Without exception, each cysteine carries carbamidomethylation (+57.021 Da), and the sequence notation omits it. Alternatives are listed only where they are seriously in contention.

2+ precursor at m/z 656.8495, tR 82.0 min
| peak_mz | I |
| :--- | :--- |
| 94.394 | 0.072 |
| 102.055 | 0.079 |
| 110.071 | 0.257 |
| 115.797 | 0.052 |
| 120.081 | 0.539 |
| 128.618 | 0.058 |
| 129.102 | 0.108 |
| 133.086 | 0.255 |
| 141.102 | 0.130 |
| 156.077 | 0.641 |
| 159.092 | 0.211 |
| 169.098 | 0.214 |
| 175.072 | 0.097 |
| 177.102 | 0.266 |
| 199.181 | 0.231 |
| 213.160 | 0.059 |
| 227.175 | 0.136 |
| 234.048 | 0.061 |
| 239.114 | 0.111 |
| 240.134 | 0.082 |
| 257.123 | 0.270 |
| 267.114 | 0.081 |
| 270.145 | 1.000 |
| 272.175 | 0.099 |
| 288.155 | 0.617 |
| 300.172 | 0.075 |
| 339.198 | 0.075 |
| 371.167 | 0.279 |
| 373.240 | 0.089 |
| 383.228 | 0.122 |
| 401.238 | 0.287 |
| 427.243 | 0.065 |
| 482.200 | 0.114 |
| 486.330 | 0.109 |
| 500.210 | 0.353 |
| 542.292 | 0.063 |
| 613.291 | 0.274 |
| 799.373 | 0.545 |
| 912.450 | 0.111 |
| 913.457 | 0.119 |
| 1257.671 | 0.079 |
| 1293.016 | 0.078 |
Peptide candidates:
- SSILLWLENTH - 99%
Mods: none | Elemental formula: C60H93N15O18 | Calculated monoisotopic mass: 1311.6823 Da | Precursor error: +1.6 ppm | Intensity explained: 70% | Bond coverage: 9 of 10 | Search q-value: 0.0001 | Source protein: Threonine synthase (thrC, Q9ZMX5) | Residues: 476-486 | Taxon: Helicobacter pylori | Precursor neutral mass: 1311.684 Da
Annotated peaks:
m/z 156.077: y_1
m/z 257.123: y_2
m/z 371.167: y_3
m/z 500.210: y_4
m/z 613.291: y_5
m/z 799.373: y_6
m/z 912.450: y_7
m/z 175.072: b_2
m/z 288.155: b_3
m/z 401.238: b_4
m/z 239.114: y_2-18
m/z 482.200: y_4-18
m/z 270.145: b_3-18
m/z 383.228: b_4-18
m/z 199.181: int IL-28
m/z 227.175: int IL
m/z 272.175: int LW-28
m/z 300.172: int LW
m/z 102.055: imm(E)
m/z 110.071: imm(H)
m/z 159.092: imm(W)
m/z 913.457: y_7 isotope

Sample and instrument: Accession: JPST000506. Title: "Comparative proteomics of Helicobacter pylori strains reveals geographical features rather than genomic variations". Sample details: organism: Helicobacter pylori. The proteins were cleaved with trypsin.